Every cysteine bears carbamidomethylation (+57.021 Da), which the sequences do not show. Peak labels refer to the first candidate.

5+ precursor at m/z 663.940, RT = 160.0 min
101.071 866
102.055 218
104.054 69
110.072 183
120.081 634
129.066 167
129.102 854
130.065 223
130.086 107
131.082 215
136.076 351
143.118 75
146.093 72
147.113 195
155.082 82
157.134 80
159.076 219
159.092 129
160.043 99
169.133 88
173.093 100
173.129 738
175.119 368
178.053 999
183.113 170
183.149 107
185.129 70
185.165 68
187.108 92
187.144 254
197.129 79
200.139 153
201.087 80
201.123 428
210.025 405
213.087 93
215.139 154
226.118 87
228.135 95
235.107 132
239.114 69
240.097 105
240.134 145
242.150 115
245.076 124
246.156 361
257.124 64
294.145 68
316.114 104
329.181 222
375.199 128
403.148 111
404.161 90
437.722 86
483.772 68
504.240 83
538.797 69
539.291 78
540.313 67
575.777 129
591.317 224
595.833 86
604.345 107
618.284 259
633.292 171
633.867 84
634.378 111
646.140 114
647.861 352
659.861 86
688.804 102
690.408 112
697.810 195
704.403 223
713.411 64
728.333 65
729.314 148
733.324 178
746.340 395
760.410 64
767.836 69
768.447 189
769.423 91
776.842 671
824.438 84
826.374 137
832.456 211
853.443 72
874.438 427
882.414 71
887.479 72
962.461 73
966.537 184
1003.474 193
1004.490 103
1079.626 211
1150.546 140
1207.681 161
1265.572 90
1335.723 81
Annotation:
y1 +R	175.119
y2 +A	246.156
y3 +E	375.199
y4 +E	504.240
y5 +N	618.284
y6 +Q	746.340
y7 +K	874.438
y7 2+	437.722
y8 +E	1003.474
y9 +F	1150.546
y9 2+	575.777
y10 +D	1265.572
y10 2+	633.292
y11 2+ +E	697.810
y12 2+ +A	733.324
y13 2+ +S	776.842
y14 2+ +V	826.374
b2 +SL	201.123
b3 +Q	329.181
b10 2+	591.317
b11 2+ +L	647.861
b12 2+ +L	704.403
b14 2+ +QQ	832.456
y6-H2O	728.333
y6-NH3	729.314
y11-H2O 2+	688.804
y13-H2O 2+	767.836
b2-H2O	183.113
a2	173.129
internal-SA-CO	131.082
internal-SA	159.076
internal-AE-CO	173.093
internal-VS	187.108
internal-NL-CO	200.139
internal-AE	201.087
internal-PD	213.087
internal-QP	226.118
internal-NL	228.135
internal-LQ	242.150
internal-ED	245.076
internal-QQ	257.124
internal-AED	316.114
internal-SAED	403.148
imm(Q)	101.071
imm(E)	102.055
imm(F)	120.081
Sequence: SLQPDKRLENLLQQVSAEDFEKQNEEAR picked at isotope +1
Conf.: 0.90
Mods: none
Explained intensity: 56%
Cleavages seen: 19 of 27
Protein's organism: Homo sapiens
Order taken from the database: S1-L2, P4-N10

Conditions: In terms of species, the sample is from Homo sapiens. Experimental condition: material: peripheral blood mononuclear cells; treatment: inflammatory stimulation plus dexamethasone; extract: nuclear proteins; method: Q Exactive LC-MS/MS. Proteolytic enzyme: trypsin. Tandem mass spectra were obtained by HCD.